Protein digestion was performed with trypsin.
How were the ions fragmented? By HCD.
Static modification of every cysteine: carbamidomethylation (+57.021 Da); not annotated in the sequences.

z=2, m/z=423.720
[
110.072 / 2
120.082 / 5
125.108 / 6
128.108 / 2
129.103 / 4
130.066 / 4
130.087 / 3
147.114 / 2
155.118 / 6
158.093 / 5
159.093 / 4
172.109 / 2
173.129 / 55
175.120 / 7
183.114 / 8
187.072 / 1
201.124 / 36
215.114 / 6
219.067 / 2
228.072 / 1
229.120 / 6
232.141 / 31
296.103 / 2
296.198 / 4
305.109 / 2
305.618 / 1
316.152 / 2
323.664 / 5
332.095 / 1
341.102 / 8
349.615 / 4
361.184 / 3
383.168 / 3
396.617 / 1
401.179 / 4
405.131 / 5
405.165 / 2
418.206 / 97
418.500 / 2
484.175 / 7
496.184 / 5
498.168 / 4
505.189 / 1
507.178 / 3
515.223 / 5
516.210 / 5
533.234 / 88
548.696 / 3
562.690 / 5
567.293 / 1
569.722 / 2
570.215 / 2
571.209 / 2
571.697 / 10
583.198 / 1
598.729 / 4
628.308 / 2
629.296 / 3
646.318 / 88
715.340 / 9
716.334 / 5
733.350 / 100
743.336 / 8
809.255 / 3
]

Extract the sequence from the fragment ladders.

A precursor at m/z 423.720 with charge 2+ means a neutral mass of 845.425 Da.

y series | from C-terminus | start H2O + H+ (19.018):
y1 175.120: +156.102 = R
y2 232.141: +57.021 = G
y3 361.184: +129.043 = a gap consistent with E
y4 418.206: +57.022 = G
y5 533.234: +115.028 = D
y6 646.318: +113.084 = L/I
y7 733.350: +87.032 = S
From the final y ion to the full peptide (MH+): 113.08 = L/I

What the steps support is LSLDG<129.043>GR; they leave the rest open. I and L are not distinguished.

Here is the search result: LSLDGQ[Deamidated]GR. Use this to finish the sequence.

Gap 129.043 -> Q[Deamidated] (129.043)
The peptide's calculated mass is 845.424 Da.

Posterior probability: 99%
Peaks accounted for: 175.12 y(1), 232.14 y(2), 361.18 y(3), 418.21 y(4), 533.23 y(5), 646.32 y(6), 323.66 y(6)²⁺, 733.35 y(7), 201.12 b(2), 158.09 y(1)-NH3, 215.11 y(2)-NH3, 401.18 y(4)-NH3, 515.22 y(5)-H2O, 516.21 y(5)-NH3, 628.31 y(6)-H2O, 629.30 y(6)-NH3, 715.34 y(7)-H2O, 183.11 b(2)-H2O, 296.20 b(3)-H2O, 173.13 a(2), 187.07 int GQ[Deamidated], 229.12 int LD, 316.15 int SLD